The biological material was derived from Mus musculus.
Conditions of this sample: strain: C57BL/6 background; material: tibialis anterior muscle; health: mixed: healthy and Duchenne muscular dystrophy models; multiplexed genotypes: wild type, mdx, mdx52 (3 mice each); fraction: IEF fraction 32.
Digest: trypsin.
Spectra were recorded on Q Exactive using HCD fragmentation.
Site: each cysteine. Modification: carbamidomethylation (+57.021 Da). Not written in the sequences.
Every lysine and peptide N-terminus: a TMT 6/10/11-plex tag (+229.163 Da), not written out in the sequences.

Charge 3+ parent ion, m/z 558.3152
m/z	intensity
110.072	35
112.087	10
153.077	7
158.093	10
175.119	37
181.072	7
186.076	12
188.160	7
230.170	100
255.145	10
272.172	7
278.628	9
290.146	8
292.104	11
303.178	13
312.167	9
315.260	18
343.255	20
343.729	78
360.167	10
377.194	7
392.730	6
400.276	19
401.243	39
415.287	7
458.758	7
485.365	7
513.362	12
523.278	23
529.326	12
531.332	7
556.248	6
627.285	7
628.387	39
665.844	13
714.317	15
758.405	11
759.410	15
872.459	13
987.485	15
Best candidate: IGIDEDDKGPR (99%)
Chemical formula: C66[13C]8H123N17[15N]2O24
Calculated monoisotopic mass: 1671.9197 Da
Precursor error: +2.4 ppm
Share of listed intensity explained: 72%
Backbone bonds with an ion: 9 of 10
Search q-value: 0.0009
Source protein: Bromodomain-containing protein 2 (Brd2, Q7JJ13)
Taxon: Mus musculus
Observed mass: 1671.924 Da
Residues the ladder does not order: K8-G9
Assignments:
* 175.119 = y1
* 272.172 = y2
* 343.729 = y4++
* 401.243 = y5++
* 458.758 = y6++
* 523.278 = y7++
* 665.844 = y10++
* 343.255 = b1
* 400.276 = b2
* 513.362 = b3
* 628.387 = b4
* 872.459 = b6
* 987.485 = b7
* 158.093 = y1-NH3
* 255.145 = y2-NH3
* 312.167 = y3-NH3
* 392.730 = y5-NH3++
* 315.260 = a1
* 485.365 = a3
* 415.287 = internal-KG
* 112.087 = imm R-NH3
* 230.170 = cleaved tag